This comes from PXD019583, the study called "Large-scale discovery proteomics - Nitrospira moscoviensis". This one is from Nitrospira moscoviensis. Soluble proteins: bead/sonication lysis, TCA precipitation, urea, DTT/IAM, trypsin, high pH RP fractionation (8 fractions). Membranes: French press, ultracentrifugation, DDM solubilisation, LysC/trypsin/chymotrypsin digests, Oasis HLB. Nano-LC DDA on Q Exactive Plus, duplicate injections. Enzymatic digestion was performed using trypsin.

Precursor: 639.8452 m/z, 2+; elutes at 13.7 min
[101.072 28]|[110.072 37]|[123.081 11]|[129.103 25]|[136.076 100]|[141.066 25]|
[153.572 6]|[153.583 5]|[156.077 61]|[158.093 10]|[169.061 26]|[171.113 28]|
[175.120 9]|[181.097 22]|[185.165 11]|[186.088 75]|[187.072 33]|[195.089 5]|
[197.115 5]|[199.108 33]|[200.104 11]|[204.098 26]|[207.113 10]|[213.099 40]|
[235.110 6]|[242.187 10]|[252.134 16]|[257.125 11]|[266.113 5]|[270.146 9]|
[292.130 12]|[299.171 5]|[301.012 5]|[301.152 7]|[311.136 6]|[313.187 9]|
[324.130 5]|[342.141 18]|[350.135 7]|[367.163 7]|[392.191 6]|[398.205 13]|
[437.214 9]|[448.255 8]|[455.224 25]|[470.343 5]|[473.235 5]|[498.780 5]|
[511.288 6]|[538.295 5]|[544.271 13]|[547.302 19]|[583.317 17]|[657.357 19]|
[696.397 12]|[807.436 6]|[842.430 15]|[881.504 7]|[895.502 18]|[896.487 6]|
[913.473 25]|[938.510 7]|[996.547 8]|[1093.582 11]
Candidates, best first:
1. ANPTAQLKIEGH: very high, 99%
Modified residues: none
Formula: C55H91N17O18
Mass error: +2.4 ppm
Share of listed intensity explained: 63%
Cleavages seen: 9 of 11
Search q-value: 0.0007
Protein match: Peptidoglycan-associated protein (pal, A0A0K2GHI3)
Position in protein: 166-177
Species: Nitrospira moscoviensis
Precursor neutral mass: 1277.676 Da
Cleavage: one end was not made by the enzyme
Stretches of unproven order: A1-N2, K8-I9
Peak assignments: {"101.072": "imm(Q)", "110.072": "imm(H)", "156.077": "y1", "158.093": "a2", "169.061": "b2-NH3", "171.113": "int. PT-CO", "181.097": "int. PT-H2O", "186.088": "b2", "187.072": "int. EG", "195.089": "y2-H2O", "199.108": "int. PT", "200.104": "int. AQ", "213.099": "y2", "242.187": "int. LK", "252.134": "int. PTA-H2O", "266.113": "b3-NH3", "270.146": "int. PTA", "301.152": "int. TAQ", "313.187": "int. AQL", "324.130": "y3-H2O", "342.141": "y3", "367.163": "b4-NH3", "398.205": "int. PTAQ", "437.214": "b5-H2O", "448.255": "y8²⁺", "455.224": "b5", "498.780": "y9²⁺", "511.288": "int. PTAQL", "538.295": "y10-H2O²⁺", "547.302": "y10²⁺", "583.317": "y5", "696.397": "y6", "807.436": "b8-NH3", "895.502": "y8", "996.547": "y9", "1093.582": "y10"}